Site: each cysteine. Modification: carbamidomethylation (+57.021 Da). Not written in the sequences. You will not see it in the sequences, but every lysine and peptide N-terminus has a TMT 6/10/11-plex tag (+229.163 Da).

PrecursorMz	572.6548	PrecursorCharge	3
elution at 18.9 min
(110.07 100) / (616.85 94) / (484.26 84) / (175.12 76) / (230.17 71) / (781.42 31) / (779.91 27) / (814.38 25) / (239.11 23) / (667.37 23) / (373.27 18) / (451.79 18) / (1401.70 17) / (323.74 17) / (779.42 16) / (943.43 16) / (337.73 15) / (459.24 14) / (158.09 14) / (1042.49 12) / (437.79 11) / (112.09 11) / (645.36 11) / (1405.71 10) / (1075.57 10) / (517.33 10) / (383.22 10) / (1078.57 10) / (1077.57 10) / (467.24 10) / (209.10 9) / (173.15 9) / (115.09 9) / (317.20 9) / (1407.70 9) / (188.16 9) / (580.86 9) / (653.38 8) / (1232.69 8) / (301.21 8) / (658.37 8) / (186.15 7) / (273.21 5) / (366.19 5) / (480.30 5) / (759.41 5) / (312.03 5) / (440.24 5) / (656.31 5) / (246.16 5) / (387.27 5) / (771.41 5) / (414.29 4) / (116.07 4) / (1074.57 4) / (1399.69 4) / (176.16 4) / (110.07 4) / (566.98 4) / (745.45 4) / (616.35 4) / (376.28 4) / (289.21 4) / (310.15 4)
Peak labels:
175.12: y1 +R
246.16: y2 +A
383.22: y3 +H
484.26: y4 +T
656.31: y6 +GD
814.38: y8 +GT
943.43: y9 +E
1042.49: y10 +V
317.20: b1 +S
337.73: b2^2 +K
387.27: b3^2 +V
451.79: b4^2 +E
480.30: b5^2 +G
1232.69: b8 +TGD
616.85: b8^2
667.37: b9^2 +T
158.09: y1-NH3
366.19: y3-NH3
467.24: y4-NH3
658.37: b9-H2O^2
289.21: a1
566.98: p-NH3^3
209.10: int HA
239.11: int TH
310.15: int THA
110.07: imm H
112.09: imm R-NH3
230.17: intact tag
Sequence: SKVEGTGDTHAR (prob. 99%)
Modifications: only the fixed ones
Chemical formula: C66[13C]8H124N20[15N]2O24
Calculated mass: 1714.9368 Da
Intensity explained: 66%
Bond coverage: 10 of 11
Protein match: Synemin (Synm, Q70IV5)
Observed mass: 1714.943 Da
Residues whose order the peaks leave open: G7-D8

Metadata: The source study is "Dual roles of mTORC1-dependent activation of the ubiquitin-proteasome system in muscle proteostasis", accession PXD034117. The sample under study is from Mus musculus. Sample details: material: skeletal muscle. Peptides were produced with trypsin as the protease. Recorded on Q Exactive HF.